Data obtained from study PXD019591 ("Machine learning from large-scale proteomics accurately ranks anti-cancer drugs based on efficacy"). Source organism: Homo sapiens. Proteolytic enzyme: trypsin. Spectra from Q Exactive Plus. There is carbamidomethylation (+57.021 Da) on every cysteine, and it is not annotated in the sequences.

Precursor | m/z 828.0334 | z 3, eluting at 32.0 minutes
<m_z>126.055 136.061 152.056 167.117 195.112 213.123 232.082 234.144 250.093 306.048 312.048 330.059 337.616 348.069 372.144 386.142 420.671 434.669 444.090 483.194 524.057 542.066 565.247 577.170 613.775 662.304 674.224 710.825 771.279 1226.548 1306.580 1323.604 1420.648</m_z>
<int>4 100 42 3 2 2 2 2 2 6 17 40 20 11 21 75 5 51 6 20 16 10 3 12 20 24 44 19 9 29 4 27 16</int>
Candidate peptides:
* M[+15.9949]GPDCPPPPPPPPPNNNNNNNSK [highly likely, 90%]
PTMs: oxidation on M1 | Elemental formula: C103H156N32O36S2 | Precursor mass error: -0.7 ppm | Protein's organism: Homo sapiens | Order not shown by the fragments: M1-C5, P14-N21, S22-K23
Ions assigned: 674.224 is b6 | 1226.548 is y11 | 1323.604 is y12 | 662.304 is y12²⁺ | 613.775 is y11²⁺ | 710.825 is y13²⁺ | 1420.648 is y13 | 577.170 is b5 | 771.279 is b7 | 1306.580 is y12-NH3 | 565.247 is y10²⁺ | 234.144 is y2